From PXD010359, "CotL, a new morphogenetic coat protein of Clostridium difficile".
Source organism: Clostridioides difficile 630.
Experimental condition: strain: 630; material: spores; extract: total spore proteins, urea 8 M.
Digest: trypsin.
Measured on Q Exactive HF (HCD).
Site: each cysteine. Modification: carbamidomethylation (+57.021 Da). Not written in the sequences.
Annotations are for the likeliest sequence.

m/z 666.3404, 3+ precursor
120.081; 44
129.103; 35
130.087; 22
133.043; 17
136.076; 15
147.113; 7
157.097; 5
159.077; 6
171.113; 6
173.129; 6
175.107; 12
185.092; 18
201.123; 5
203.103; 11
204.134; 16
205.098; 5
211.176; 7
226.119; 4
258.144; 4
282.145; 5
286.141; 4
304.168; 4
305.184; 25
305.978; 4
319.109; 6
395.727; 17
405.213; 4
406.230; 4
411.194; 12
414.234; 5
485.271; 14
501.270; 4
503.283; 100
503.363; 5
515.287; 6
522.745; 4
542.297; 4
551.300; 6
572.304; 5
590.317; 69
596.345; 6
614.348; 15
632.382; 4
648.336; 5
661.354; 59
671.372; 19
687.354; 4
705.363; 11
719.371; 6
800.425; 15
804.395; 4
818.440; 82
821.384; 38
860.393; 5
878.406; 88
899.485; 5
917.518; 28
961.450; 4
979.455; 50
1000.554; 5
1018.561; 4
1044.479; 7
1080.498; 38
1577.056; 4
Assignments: 147.113 is y1 +K; 204.134 is y2 +G; 305.184 is y3 +T; 406.230 is y4 +T; 503.283 is y5 +P; 590.317 is y6 +S; 661.354 is y7 +A; 821.384 is y8 +C; 411.194 is y8^2; 878.406 is y9 +G; 979.455 is y10 +T; 1080.498 is y11 +T; 171.113 is b2 +IG; 286.141 is b3 +D; 414.234 is b4 +K; 515.287 is b5 +T; 258.144 is b5^2; 614.348 is b6 +V; 671.372 is b7 +G; 818.440 is b8 +F; 917.518 is b9 +V; 1018.561 is b10 +T; 129.103 is y1-H2O; 130.087 is y1-NH3; 485.271 is y5-H2O; 572.304 is y6-H2O; 860.393 is y9-H2O; 961.450 is y10-H2O; 596.345 is b6-H2O; 800.425 is b8-H2O; 899.485 is b9-H2O; 1000.554 is b10-H2O; 501.270 is b10-NH3^2; 551.300 is b11-H2O^2; 157.097 is internal VG; 159.077 is internal TG; 173.129 is internal TV-CO; 175.107 is internal TT-CO; 185.092 is internal SP; 201.123 is internal TV; 203.103 is internal TT; 205.098 is internal GF; 304.168 is internal VGF; 319.109 is internal TGC; 405.213 is internal TVGF; 120.081 is imm. F; 133.043 is imm. C(cam)
Leading candidate: IGDKTVGFVTTGCASPTTGK (99%)
PTMs: only the fixed ones
Chemical formula: C85H141N23O30S
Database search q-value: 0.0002
Protein: Multifunctional fusion protein (gcvTPA, Q186L1)
Measured neutral mass: 1995.999 Da